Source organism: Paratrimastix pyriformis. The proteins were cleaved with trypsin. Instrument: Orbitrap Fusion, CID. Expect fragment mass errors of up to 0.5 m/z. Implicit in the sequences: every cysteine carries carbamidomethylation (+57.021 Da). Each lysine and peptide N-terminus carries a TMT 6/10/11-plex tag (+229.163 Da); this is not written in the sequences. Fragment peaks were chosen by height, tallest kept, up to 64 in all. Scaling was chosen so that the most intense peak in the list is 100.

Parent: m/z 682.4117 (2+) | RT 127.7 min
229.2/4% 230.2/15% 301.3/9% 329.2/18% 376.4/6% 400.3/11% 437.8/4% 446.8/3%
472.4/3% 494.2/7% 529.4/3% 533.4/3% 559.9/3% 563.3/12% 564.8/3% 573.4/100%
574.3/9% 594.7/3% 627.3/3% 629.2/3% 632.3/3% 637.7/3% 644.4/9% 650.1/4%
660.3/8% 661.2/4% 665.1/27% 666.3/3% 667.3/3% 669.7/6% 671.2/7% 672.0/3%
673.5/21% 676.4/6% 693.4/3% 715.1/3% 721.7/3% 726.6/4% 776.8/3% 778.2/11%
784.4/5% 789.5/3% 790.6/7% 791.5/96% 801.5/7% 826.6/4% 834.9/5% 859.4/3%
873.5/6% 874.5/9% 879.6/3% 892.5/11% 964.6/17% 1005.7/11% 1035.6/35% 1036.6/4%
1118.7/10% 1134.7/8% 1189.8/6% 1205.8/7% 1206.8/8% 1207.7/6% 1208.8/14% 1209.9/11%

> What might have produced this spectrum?
VAYLDTLLAR (near certain)

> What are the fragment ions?
229.2 is y2-NH3, 301.3 is a1, 329.2 is b1, 400.3 is b2, 472.4 is y4, 563.3 is b3, 573.4 is y5, 574.3 is y5 isotope, 673.5 is p-H2O^2, 676.4 is b4, 784.4 is y7-NH3, 791.5 is b5, 801.5 is y7, 874.5 is b6-H2O, 892.5 is b6, 964.6 is y8, 1005.7 is b7, 1035.6 is y9, 1036.6 is y9 isotope, 1118.7 is b8, 1189.8 is b9

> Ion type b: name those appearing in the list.
b1, b2, b3, b4, b5, b6, b7, b8 and b9.